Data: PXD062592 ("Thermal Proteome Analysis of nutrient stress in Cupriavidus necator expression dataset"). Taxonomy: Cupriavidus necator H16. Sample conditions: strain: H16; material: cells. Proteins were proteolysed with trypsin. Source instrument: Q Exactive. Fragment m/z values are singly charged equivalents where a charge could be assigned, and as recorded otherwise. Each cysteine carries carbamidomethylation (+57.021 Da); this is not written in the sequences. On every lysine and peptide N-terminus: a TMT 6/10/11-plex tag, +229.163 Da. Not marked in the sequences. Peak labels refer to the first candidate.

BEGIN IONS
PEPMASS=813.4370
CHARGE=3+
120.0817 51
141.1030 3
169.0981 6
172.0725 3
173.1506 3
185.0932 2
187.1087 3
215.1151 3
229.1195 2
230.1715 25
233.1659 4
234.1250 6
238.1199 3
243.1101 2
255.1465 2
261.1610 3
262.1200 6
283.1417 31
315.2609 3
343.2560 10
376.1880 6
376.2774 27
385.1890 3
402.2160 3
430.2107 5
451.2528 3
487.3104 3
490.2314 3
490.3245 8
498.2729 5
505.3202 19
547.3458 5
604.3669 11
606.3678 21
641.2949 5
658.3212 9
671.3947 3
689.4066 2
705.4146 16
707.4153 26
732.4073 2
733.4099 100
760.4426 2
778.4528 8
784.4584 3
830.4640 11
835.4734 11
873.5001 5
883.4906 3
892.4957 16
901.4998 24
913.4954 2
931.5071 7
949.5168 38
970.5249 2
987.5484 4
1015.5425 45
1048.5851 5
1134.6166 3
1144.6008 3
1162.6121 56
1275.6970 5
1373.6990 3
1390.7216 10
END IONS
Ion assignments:
120.0817  immonium F
141.1030  PA-CO internal
169.0981  PA internal
172.0725  GGG internal
229.1195  LD internal
230.1715  tag ion
233.1659  FL-CO internal
234.1250  NF-CO internal
243.1101  GGGA internal
261.1610  FL internal
262.1200  NF internal
283.1417  PAN internal
315.2609  a(1)
343.2560  b(1)
376.1880  FLD internal
376.2774  y(1)
430.2107  PANF internal
487.3104  y(2)-H2O
490.2314  NFLD internal
490.3245  b(2)
505.3202  y(2)
547.3458  b(3)
604.3669  b(4)
606.3678  y(3)
658.3212  PANFLD internal
689.4066  y(4)-H2O
705.4146  a(5)
707.4153  y(4)
733.4099  b(5)
760.4426  y(5)-H2O
778.4528  y(5)
830.4640  b(6)
835.4734  y(6)
873.5001  a(7)
883.4906  b(7)-H2O
892.4957  y(7)
901.4998  b(7)
931.5071  y(8)-H2O
949.5168  y(8)
987.5484  a(8)
1015.5425  b(8)
1048.5851  y(9)
1134.6166  a(9)
1144.6008  b(9)-H2O
1162.6121  b(9)
1275.6970  b(10)
1373.6990  b(11)-NH3
1390.7216  b(11)
Likeliest peptide: LFGGEPANFLDVGGGATTEK
Conf.: high
Modified residues: only the fixed ones | Elemental formula: C104[13C]8H174N24[15N]2O34 | Calculated monoisotopic mass: 2437.2895 Da | Share of listed intensity explained: 93% | Backbone bonds with an ion: 19 of 19 | Species: Cupriavidus necator | Order not shown by the fragments: none